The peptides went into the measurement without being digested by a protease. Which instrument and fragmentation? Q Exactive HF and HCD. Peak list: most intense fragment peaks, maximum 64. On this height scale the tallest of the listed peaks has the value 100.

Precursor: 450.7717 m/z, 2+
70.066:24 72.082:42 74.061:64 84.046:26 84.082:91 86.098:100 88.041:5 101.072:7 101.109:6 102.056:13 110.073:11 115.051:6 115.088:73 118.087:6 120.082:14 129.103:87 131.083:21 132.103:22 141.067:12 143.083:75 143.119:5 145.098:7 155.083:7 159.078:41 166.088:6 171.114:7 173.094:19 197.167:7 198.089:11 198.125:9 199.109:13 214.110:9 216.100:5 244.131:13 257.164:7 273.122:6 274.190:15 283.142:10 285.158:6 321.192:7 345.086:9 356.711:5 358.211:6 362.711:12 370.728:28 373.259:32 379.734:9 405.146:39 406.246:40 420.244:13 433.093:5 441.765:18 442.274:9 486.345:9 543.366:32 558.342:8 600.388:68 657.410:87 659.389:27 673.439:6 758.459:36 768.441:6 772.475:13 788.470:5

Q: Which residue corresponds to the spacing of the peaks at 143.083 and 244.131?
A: The gap amounts to 101.048; the matching residue is threonine (T) at residue mass 101.048.

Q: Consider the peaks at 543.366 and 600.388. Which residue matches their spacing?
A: The gap equals 57.022 and corresponds to glycine (G), which has a residue mass of 57.021.

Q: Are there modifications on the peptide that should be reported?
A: No modification to report.

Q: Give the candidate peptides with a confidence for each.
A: AATGGGIVRV, confident, 99%

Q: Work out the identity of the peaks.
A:
86.098  immonium L/I
657.410  y(7)+
143.083  b(2)+
115.088  a(2)+
600.388  y(6)+
74.061  immonium T
72.082  immonium V
159.078  int(TG)
406.246  y(9)-H2O++
758.459  y(8)+
373.259  y(3)+
543.366  y(5)+
370.728  y(8)-H2O++
131.083  int(TG-CO)
173.094  int(AT)
441.765  precursor-H2O++
274.190  y(2)+
244.131  b(3)+
141.067  int(TG-H2O)
198.089  int(TGG-H2O)
283.142  b(4)-H2O+
486.345  y(4)+
442.274  precursor-H2O++ isotope
379.734  y(8)++
145.098  int(AT-CO)
171.114  int(GI)
155.083  int(AT-H2O)
257.164  y(2)-NH3+
285.158  int(GGGI)
115.051  int(GG)
273.122  int(TGGG)
118.087  y(1)+
216.100  int(TGG)
143.119  int(GI-CO)

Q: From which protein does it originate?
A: Methyltransferase-like protein 22 (METTL22, Q9BUU2), residues 254 to 263.

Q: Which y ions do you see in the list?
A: y1, y2, y3, y4, y5, y6, y7 and y8.

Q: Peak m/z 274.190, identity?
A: m/z 274.190 is identified as y(2)+, representing the last 2 residues (RV), charge 1+.

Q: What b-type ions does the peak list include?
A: b2 and b3.